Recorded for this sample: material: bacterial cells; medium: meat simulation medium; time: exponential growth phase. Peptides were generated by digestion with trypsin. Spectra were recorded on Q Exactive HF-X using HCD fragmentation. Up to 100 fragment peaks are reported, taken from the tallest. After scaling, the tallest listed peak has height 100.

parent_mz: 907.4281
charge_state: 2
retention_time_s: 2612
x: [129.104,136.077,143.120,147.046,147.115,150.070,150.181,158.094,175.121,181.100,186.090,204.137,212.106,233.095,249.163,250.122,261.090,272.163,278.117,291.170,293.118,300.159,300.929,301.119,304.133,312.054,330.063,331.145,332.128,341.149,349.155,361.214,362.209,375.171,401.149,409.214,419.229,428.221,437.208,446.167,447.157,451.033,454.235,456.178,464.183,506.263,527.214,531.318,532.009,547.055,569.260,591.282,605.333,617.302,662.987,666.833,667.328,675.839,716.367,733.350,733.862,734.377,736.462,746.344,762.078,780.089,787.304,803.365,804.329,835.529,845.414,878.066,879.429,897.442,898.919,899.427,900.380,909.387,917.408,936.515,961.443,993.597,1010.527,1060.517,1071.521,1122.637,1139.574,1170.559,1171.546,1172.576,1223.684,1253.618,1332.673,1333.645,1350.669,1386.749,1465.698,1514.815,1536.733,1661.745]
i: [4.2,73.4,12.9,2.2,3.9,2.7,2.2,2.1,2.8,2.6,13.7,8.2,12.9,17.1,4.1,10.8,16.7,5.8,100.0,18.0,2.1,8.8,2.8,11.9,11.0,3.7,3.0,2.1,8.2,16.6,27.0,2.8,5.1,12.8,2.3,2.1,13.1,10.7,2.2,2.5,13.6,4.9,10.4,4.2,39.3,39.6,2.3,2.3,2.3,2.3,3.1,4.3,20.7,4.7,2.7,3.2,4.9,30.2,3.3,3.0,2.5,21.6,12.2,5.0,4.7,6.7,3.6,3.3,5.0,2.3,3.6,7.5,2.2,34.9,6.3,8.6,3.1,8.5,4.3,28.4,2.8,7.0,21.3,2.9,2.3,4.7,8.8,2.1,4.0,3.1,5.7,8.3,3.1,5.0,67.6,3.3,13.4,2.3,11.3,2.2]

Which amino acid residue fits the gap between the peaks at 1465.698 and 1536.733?
The gap equals 71.035 and corresponds to alanine (A), which has a residue mass of 71.037.

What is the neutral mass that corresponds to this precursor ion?
Multiplying (m/z − 1.00728) by 2 gives a neutral mass of 1812.842 Da.

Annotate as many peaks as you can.
| m/z | ion |
|---|---|
| 147.115 | y1 +K |
| 204.137 | y2 +G |
| 291.170 | y3 +S |
| 362.209 | y4 +A |
| 419.229 | y5 +G |
| 506.263 | y6 +S |
| 605.333 | y7 +V |
| 734.377 | y8 +E |
| 897.442 | y9 +Y |
| 1010.527 | y10 +L |
| 1139.574 | y11 +E |
| 1253.618 | y12 +N |
| 1350.669 | y13 +P |
| 675.839 | y13 2+ |
| 1465.698 | y14 +D |
| 733.350 | y14 2+ |
| 1536.733 | y15 +A |
| 278.117 | b2 +YN |
| 349.155 | b3 +A |
| 464.183 | b4 +D |
| 804.329 | b7 +PNE |
| 917.408 | b8 +L |
| 129.104 | y1-H2O |
| 716.367 | y8-H2O |
| 879.429 | y9-H2O |
| 1333.645 | y13-NH3 |
| 666.833 | y13-H2O 2+ |
| 667.328 | y13-NH3 2+ |
| 261.090 | b2-NH3 |
| 331.145 | b3-H2O |
| 332.128 | b3-NH3 |
| 447.157 | b4-NH3 |
| 787.304 | b7-NH3 |
| 900.380 | b8-NH3 |
| 250.122 | a2 |
| 898.919 | precursor-NH3 2+ |
| 158.094 | int(NA-CO) |
| 186.090 | int(NA) |
| 212.106 | int(PN) |
| 293.118 | int(YE) |
| 301.119 | int(NAD) |
| 341.149 | int(PNE) |
| 454.235 | int(PNEL) |
| 456.178 | int(DPNE) |
| 617.302 | int(PNELY) |
| 746.344 | int(PNELYE) |
| 136.077 | Y immonium |
| 899.427 | precursor-NH3 2+ 13C |

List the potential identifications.
YNADPNELYEVSGASGK
Match probability: 0.99